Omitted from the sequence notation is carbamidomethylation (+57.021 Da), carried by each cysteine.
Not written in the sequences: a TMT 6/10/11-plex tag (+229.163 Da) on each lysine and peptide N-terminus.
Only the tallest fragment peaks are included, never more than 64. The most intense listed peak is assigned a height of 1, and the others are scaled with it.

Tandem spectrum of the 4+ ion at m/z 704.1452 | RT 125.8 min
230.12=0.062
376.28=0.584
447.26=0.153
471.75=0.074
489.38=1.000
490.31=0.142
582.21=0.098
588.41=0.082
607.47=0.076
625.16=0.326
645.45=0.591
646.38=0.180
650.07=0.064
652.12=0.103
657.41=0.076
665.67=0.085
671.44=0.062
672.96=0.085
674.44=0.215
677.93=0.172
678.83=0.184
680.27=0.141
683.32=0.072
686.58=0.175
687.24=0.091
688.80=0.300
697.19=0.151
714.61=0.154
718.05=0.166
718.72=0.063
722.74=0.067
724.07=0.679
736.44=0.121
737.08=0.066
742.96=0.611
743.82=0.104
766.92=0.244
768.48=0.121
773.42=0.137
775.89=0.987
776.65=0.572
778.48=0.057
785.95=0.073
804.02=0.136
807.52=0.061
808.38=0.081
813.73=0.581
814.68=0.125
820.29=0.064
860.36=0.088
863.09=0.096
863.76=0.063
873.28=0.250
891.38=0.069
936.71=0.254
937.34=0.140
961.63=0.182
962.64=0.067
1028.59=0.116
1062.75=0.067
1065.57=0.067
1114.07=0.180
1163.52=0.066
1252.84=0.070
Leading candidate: YEWKPHGAWEEPSLGVLK
Confidence: secure, 99%
Modifications: only the fixed ones | Chemical formula: C125[13C]12H204N27[15N]3O33 | Matched intensity: 55% | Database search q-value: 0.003 | Protein match: B-cell receptor CD22 (CD22, P20273) | Taxon: Homo sapiens
Interpreted peaks: 489.38 y2+ | 775.89 b16+++ | 724.07 b14+++ | 742.96 b15+++ | 645.45 y4+ | 376.28 y1+ | 813.73 b17+++ | 936.71 b11++ | 678.83 b7++ | 1114.07 b15++ | 646.38 y4+ M+1 | 714.61 b8++ | 490.31 y2+ M+1 | 680.27 a3+ or b13-H2O+++ | 1028.59 b13++ | 863.09 b10-H2O++ | 588.41 y3+ | 471.75 y7++ | 1065.57 b4+ | 807.52 b9++

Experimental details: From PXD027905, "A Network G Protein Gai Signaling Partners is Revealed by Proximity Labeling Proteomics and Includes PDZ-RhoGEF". Sampled organism(s): Homo sapiens. Reduction with DTT, chloroacetamide alkylation, trypsin digestion, C18 desalting, TMT10plex labeling, pooled, high-pH reversed-phase fractionation into 8 fractions; nano-LC C18 50 cm, Orbitrap Fusion, multinotch SPS-MS3 quantitation. The digestion used trypsin. Instrument used: Orbitrap Fusion. Fragmentation used: CID. Expect fragment mass errors of up to 0.5 m/z.